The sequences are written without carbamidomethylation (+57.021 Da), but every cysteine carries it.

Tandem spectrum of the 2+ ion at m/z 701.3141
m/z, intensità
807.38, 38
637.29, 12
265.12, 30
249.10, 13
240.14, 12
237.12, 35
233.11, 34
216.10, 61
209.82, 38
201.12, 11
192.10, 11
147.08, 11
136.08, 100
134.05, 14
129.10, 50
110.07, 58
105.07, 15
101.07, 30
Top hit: YTEKDVAM(ox)SQVD
Estimated probability: 90%
Mods: oxidation on M8; Formula: C58H92N14O24S; Theoretical neutral mass: 1400.6130 Da; Error: +0.5 ppm; Share of listed intensity explained: 62%; Backbone bonds with an ion: 5 of 11; Source protein: 60S ribosomal protein L26, putative (BN1205_003390, B6KH63); Residues: 130-141; Order not shown by the fragments: Y1-T2, E3-D5, V6-A7, M8-Q10
Explained peaks: 101.07 [immonium Q], 134.05 [y1], 136.08 [immonium Y], 216.10 [int SQ], 233.11 [y2], 237.12 [a2], 265.12 [b2], 637.29 [b5], 807.38 [b7]

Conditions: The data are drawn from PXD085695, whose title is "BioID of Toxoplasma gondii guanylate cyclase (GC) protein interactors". The sample comes from Toxoplasma gondii RH. The protease used was trypsin. MS instrument: Q Exactive.